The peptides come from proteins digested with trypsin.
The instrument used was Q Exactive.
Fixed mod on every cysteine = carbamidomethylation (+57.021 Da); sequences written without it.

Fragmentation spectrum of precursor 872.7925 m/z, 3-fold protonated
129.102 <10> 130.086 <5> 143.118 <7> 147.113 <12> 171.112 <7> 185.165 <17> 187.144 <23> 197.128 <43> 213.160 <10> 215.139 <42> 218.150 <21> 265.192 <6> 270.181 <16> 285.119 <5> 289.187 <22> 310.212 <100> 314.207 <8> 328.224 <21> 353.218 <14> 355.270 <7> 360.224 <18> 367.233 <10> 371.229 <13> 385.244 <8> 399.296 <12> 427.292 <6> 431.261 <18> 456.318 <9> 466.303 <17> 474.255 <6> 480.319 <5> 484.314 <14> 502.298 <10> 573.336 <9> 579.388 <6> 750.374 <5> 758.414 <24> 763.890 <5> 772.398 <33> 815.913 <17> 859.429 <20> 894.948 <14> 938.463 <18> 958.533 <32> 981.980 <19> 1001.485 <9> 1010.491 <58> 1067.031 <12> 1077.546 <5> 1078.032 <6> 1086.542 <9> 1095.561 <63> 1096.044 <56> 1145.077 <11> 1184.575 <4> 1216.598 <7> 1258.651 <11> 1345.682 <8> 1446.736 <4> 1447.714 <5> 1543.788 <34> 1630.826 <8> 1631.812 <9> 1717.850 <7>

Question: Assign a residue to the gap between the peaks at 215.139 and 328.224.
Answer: The observed gap, 113.085, agrees with the residue mass of leucine or isoleucine (L/I), 113.084.

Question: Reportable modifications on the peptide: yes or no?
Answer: Nope.

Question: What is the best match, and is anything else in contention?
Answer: ITLVGLGSSASSPTSYHSLGQAAAAAAK (99%)

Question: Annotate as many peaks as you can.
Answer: {"147.113": "y1", "218.150": "y2", "289.187": "y3", "360.224": "y4", "431.261": "y5", "502.298": "y6", "573.336": "y7", "758.414": "y9", "958.533": "y11", "1258.651": "y13", "1345.682": "y14", "1446.736": "y15", "1543.788": "y16", "772.398": "y16(2+)", "1630.826": "y17", "815.913": "y17(2+)", "1717.850": "y18", "859.429": "y18(2+)", "894.948": "y19(2+)", "938.463": "y20(2+)", "981.980": "y21(2+)", "1010.491": "y22(2+)", "1067.031": "y23(2+)", "1145.077": "y25(2+)", "215.139": "b2", "328.224": "b3", "427.292": "b4", "484.314": "b5", "129.102": "y1-H2O", "130.086": "y1-NH3", "763.890": "y16-NH3(2+)", "1001.485": "y22-H2O(2+)", "1086.542": "y24-H2O(2+)", "197.128": "b2-H2O", "310.212": "b3-H2O", "466.303": "b5-H2O", "579.388": "b6-H2O", "187.144": "a2", "399.296": "a4", "456.318": "a5", "143.118": "internal GL-CO", "171.112": "internal GL", "185.165": "internal LV-CO", "213.160": "internal LV", "270.181": "internal LVG", "314.207": "internal TLV", "371.229": "internal TLVG"}